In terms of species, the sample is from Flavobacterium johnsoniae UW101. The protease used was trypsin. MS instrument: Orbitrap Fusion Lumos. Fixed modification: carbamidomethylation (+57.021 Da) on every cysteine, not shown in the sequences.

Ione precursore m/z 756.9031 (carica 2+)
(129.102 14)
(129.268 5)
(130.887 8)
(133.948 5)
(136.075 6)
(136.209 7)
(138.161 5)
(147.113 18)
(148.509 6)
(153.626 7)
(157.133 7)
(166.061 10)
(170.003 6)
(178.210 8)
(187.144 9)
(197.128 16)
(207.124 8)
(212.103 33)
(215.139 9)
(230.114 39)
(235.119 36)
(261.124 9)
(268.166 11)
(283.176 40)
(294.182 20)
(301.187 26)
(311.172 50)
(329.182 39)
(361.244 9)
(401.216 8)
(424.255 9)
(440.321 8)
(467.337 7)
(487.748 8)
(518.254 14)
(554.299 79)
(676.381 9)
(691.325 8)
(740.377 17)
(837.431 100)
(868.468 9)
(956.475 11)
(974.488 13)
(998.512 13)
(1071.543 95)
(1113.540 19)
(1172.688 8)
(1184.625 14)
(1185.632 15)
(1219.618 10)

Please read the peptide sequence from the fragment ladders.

Precursor: m/z 756.9031; charge: 2+; neutral mass: 1511.792 Da.

The y ladder begins at 19.018 (water plus a proton) and is read from the C-terminus:
y1 147.113: +128.095 = K
y2 294.182: +147.069 = F
y4 554.299: +260.117 = a mass that would fit L/I + M(+15.99), or P + Y
y5 740.377: +186.078 = W
y6 837.431: +97.054 = P
y7 974.488: +137.057 = H
y8 1071.543: +97.055 = P
y9 1184.625: +113.082 = L/I
What is left from the last y ion to MH+: 328.17 = an unread stretch

b series | from N-terminus | start H+ (1.007):
b ion 230.114: +229.107 = a mass that would fit Q + T
b ion 329.182: +99.068 = V
b ion 676.381: +347.199 = an unread stretch
b ion 1219.618: +543.237 = an unread stretch
(MH+ - H2O) less the final b ion: 275.17 = a mass that would fit F + K

Sequence with mass gaps: <gap 229.107>VLPHPW<gap 260.117>FK. I and L are not distinguished.

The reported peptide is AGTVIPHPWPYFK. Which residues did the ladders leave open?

229.107: AGT, 229.106 by calculation
260.117: PY, 260.116 by calculation
The whole peptide comes to 1511.793 Da, against 1511.792 measured.

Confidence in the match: very strong, 99%
Ion assignments: 129.102 -> y(1)-18, 136.075 -> immonium Y, 147.113 -> y(1), 207.124 -> internal PH-28, 212.103 -> b(3)-18, 230.114 -> b(3), 235.119 -> internal PH, 261.124 -> internal PY, 294.182 -> y(2), 301.187 -> a(4), 311.172 -> b(4)-18, 329.182 -> b(4), 424.255 -> b(5)-18, 487.748 -> y(7)(2+), 518.254 -> internal PHPW, 554.299 -> y(4), 676.381 -> b(7), 691.325 -> internal PWPYF, 740.377 -> y(5), 837.431 -> y(6), 974.488 -> y(7), 1071.543 -> y(8), 1184.625 -> y(9), 1185.632 -> y(9) isotope, 1219.618 -> b(11)